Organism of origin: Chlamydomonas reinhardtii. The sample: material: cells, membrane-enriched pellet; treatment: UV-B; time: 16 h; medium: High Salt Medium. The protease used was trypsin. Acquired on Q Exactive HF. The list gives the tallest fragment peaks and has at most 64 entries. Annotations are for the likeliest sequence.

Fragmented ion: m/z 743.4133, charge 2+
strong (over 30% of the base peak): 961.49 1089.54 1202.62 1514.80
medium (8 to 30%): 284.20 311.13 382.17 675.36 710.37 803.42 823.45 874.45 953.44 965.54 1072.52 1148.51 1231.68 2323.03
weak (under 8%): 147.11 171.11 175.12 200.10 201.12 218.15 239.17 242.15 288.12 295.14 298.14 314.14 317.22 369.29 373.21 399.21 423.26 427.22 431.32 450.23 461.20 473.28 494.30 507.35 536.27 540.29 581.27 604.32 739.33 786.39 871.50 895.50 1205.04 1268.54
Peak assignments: y1 +R = 175.12 | y4 +GIQ = 473.28 | y5 +M = 604.32 | y6 +A = 675.36 | y7 +Q = 803.42 | y8 +A = 874.45 | y9 +S = 961.49 | y10 +Q = 1089.54 | y11 +I = 1202.62 | b2 +VA = 171.11 | b3 +L = 284.20 | y7-NH3 = 786.39 | y10-NH3 = 1072.52 | y10-H2O++ = 536.27 | internal AQ = 200.10 | internal IQ = 242.15
Proposed peptide: VALIQSAQAMGIQR [99%]
Chemical formula: C63H112N20O19S | Calculated monoisotopic mass: 1484.8133 Da | Error: -0.9 ppm | Backbone bonds with an ion: 10 of 13 | Source protein: NmrA-like domain-containing protein (CHLRE_02g142146v5, A8JDK2) | Organism: Chlamydomonas reinhardtii